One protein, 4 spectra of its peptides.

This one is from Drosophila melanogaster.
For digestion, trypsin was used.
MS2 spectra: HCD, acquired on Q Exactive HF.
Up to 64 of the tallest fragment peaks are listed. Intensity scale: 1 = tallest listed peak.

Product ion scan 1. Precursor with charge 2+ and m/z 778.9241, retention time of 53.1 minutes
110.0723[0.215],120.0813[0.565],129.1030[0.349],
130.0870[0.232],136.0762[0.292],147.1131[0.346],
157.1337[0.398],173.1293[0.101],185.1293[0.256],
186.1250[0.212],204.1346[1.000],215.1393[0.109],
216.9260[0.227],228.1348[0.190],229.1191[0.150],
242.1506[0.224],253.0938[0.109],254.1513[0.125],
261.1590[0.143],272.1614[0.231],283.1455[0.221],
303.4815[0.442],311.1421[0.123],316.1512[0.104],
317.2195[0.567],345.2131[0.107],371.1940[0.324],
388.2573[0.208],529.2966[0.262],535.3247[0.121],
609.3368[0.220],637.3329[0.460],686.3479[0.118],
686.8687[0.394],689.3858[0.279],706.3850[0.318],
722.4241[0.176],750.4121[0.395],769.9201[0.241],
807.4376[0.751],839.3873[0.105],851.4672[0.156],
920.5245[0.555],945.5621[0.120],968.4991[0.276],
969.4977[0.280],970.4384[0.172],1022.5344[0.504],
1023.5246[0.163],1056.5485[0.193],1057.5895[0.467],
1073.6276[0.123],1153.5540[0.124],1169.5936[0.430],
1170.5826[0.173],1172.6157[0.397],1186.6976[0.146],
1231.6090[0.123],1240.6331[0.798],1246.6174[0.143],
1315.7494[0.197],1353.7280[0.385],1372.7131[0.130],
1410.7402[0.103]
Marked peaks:
y1 +K 147.1131
y2 +G 204.1346
y3 +L 317.2195
y4 +A 388.2573
y5 +F 535.3247
y7 +GN 706.3850
y8 +T 807.4376
y9 +L 920.5245
y10 +H 1057.5895
y10++ 529.2966
y11 +D 1172.6157
y13 +SL 1372.7131
y13++ 686.8687
b2 +AL 185.1293
b3 +S 272.1614
b6 +LDH 637.3329
b7 +L 750.4121
b8 +T 851.4672
b10 +GN 1022.5344
b11 +F 1169.5936
b12 +A 1240.6331
b13 +L 1353.7280
b14 +G 1410.7402
y1-H2O 129.1030
y1-NH3 130.0870
y2-H2O 186.1250
b3-H2O 254.1513
a2 157.1337
a6 609.3368
a7 722.4241
precursor-H2O++ 769.9201
internal-LT 215.1393
internal-LD 229.1191
internal-DH 253.0938
internal-SLD 316.1512
H immonium 110.0723
F immonium 120.0813
Top candidate: ALSLDHLTGNFALGK 99%
Probable co-eluting peptide: IQEIQDTGVILLSK, 2+, precursor 778.95. Ions: b2 242.1506, b3 371.1940, y9 945.5621, y10 1073.6276, y12 1315.7494

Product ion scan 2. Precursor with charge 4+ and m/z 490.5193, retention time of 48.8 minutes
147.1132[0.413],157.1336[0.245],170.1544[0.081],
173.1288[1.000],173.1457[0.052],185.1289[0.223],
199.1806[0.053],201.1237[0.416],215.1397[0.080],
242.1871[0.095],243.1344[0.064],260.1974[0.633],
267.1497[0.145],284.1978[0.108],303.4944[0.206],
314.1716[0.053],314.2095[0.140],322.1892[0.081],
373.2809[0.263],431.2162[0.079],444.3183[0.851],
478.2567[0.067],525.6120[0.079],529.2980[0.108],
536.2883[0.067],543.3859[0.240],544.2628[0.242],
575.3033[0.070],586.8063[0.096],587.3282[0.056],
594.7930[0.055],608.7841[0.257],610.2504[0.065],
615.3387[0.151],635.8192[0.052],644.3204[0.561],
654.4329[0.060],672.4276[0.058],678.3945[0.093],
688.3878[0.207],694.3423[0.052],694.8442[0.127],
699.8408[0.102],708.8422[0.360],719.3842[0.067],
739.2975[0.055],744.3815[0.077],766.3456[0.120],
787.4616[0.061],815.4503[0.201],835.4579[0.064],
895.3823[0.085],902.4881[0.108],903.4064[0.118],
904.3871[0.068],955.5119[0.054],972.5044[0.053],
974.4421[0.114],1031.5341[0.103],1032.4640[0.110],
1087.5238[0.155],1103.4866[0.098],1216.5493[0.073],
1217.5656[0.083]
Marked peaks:
y1 +K 147.1132
y2 +L 260.1974
y3 +L 373.2809
y4 +A 444.3183
y5 +V 543.3859
y6 +E 672.4276
y7 +D 787.4616
y8 +D 902.4881
y9 +E 1031.5341
y13++ 719.3842
y14+++ +H 525.6120
b2 +TV 201.1237
b3 +L 314.2095
b7 678.3945
b8 +H 815.4503
b10++ +LE 529.2980
b11++ +D 586.8063
b12++ +D 644.3204
b13++ +E 708.8422
y2-H2O 242.1871
b13-H2O++ 699.8408
a2 173.1288
internal-LA-CO 157.1336
internal-LA 185.1289
internal-LE-CO 215.1397
internal-LE 243.1344
internal-VLA 284.1978
internal-LAH 322.1892
internal-HGVH 431.2162
Top candidate: TVLAHGVHLEDDEVALLK 99%

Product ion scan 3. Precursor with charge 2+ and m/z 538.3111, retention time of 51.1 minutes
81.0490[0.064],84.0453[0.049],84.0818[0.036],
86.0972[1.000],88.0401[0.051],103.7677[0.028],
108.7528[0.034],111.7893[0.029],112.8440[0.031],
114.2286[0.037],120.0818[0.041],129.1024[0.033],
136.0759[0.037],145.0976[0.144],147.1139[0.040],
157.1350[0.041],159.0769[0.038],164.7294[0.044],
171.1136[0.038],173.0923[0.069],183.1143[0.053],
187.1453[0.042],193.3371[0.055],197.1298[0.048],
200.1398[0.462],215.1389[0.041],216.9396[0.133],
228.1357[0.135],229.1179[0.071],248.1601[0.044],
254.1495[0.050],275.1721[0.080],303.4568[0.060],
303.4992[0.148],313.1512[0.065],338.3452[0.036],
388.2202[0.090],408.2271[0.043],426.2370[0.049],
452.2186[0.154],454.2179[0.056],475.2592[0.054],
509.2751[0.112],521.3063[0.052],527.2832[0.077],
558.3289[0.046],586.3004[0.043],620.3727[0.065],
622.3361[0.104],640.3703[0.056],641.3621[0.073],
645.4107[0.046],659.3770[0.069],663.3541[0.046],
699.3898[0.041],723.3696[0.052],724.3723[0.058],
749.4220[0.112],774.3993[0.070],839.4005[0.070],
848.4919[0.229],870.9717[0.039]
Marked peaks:
y1 +K 147.1139
y3 +AG 275.1721
y5 +FV 521.3063
y6 +V 620.3727
y7 +E 749.4220
y8 +V 848.4919
b2 +NI 228.1357
y1-H2O 129.1024
a2 200.1398
internal-VA 171.1136
internal-VE 229.1179
internal-VEVF 475.2592
E-H2O immonium 84.0453
K-NH3 immonium 84.0818
L/I immonium 86.0972
F immonium 120.0818
Top candidate: NIVEVFVAGK 99%

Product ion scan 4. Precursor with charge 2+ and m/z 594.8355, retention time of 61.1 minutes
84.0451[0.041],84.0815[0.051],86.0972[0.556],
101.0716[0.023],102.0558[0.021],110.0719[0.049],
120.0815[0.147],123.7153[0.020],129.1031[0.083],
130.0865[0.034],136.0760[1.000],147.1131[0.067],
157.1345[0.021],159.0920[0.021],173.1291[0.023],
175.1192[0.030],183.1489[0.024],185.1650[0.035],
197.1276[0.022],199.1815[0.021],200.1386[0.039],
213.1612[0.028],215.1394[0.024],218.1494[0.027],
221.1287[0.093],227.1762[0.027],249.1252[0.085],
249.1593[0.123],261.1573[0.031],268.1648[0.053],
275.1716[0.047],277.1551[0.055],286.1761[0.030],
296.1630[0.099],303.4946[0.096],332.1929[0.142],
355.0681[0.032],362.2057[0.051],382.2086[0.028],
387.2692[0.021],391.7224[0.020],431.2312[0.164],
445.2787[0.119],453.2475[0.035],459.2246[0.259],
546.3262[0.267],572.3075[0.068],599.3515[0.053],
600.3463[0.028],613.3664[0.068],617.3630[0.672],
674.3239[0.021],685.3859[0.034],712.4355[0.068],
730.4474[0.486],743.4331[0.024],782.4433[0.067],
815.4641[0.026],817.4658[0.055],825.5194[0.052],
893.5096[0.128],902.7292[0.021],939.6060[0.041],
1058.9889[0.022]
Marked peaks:
y1 +K 147.1131
y2 +A 218.1494
y3 +G 275.1716
y4 +G 332.1929
y5 +L 445.2787
y6 +T 546.3262
y7 +A 617.3630
y8 +L 730.4474
y9 +Y 893.5096
b3 +(-17.03)-QAL 296.1630
b4 +Y 459.2246
b5 +L 572.3075
y1-H2O 129.1031
y1-NH3 130.0865
y2-H2O 200.1386
y7-H2O 599.3515
y8-H2O 712.4355
a1 84.0451
a3 268.1648
a4 431.2312
internal-TL-H2O 197.1276
internal-TL 215.1394
internal-LY-CO 249.1593
internal-LY 277.1551
internal-LAT 286.1761
K-NH3 immonium 84.0815
L/I immonium 86.0972
Q immonium 101.0716
Y immonium 136.0760
Top candidate: (-17.03)-QALYLATLGGAK 99%
Probable co-eluting peptide: TFLIVPELVR, 2+, precursor 593.86. Ions: y1 175.1192, b2 249.1252, b3 362.2057, y3 387.2692, y5 613.3664, y7 825.5194

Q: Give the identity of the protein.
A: Guanine deaminase (DhpD, Q9VMY9).

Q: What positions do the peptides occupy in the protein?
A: TVLAHGVHLEDDEVALLK (264-281), QALYLATLGGAK (370-381), ALSLDHLTGNFALGK (382-396), NIVEVFVAGK (432-441).

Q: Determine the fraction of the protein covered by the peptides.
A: 55 of the 448 residues, or 12%.